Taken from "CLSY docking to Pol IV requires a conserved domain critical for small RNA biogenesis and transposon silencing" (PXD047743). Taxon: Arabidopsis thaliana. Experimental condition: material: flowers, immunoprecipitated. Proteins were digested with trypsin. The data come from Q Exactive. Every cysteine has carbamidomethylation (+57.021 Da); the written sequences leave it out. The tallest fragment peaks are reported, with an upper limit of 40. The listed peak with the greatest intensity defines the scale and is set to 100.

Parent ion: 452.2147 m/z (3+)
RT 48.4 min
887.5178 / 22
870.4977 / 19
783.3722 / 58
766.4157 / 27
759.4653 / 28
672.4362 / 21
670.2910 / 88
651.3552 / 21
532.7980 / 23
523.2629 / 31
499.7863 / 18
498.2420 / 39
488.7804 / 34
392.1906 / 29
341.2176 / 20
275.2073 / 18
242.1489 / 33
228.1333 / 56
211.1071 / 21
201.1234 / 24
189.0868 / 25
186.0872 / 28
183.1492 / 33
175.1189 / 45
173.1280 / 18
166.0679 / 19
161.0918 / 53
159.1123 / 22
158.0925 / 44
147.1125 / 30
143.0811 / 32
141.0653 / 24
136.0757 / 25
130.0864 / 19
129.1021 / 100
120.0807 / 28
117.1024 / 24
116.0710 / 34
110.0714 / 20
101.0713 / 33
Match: NAADTVIGDEGHR (90%)
Modified residues: none
Elemental formula: C54H87N19O22
Calculated monoisotopic mass: 1353.6273 Da
Mass error: -3.7 ppm
Share of listed intensity explained: 27%
Cleavages seen: 5 of 12
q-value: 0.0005
Organism: Arabidopsis thaliana
Observed mass: 1353.622 Da
Residues the ladder does not order: N1-A2, A3-V6, G8-D9, E10-H12
Peak identities:
- 670.2910: y6
- 783.3722: y7
- 175.1189: y1
- 158.0925: a2
- 498.2420: y4
- 392.1906: y7++
- 186.0872: b2
- 110.0714: H immonium